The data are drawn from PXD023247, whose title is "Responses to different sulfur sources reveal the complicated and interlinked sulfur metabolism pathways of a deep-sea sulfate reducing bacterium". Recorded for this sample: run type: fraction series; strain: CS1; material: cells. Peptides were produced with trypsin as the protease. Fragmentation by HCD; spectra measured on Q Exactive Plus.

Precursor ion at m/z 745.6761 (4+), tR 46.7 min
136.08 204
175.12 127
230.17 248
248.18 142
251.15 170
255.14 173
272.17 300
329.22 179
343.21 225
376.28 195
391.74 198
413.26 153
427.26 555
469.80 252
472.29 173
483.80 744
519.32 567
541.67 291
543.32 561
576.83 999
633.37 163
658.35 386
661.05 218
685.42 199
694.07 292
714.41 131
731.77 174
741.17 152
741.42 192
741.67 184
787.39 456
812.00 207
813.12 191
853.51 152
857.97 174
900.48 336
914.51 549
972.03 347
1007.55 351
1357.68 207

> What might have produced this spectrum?
1. (tmt)-RDALPALAN(deam)LK(tmt)PTC(cam)VLEDATVPR | near certain, 99%

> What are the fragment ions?
175.12: y1, 230.17: cleaved tag, 251.15: b2 2+, 255.14: y2-NH3, 272.17: y2, 343.21: b4 2+, 391.74: b5 2+, 427.26: b6 2+, 472.29: y4, 483.80: b7 2+, 519.32: b8 2+, 541.67: b11 3+, 543.32: y5, 576.83: b9 2+, 633.37: b10 2+, 658.35: y6, 661.05: b14 3+, 685.42: b4, 694.07: b15 3+, 731.77: b16 3+, 741.17: precursor-H2O 4+, 741.42: precursor-NH3 4+, 741.67: precursor-NH3 4+ 13C, 787.39: y7, 812.00: b11 2+, 813.12: b18 3+, 853.51: b6, 857.97: y13 2+, 900.48: y8, 914.51: y14 2+, 972.03: y15 2+, 1007.55: y16 2+, 1357.68: y12

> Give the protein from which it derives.
FAD-binding protein (DQK91_10490, A0A6P1ZFW2), residues 324 to 346.

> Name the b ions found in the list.
b2, b4, b5, b6, b7, b8, b9, b10, b11, b14, b15, b16 and b18.

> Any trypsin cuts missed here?
Uncut after R1; total 1.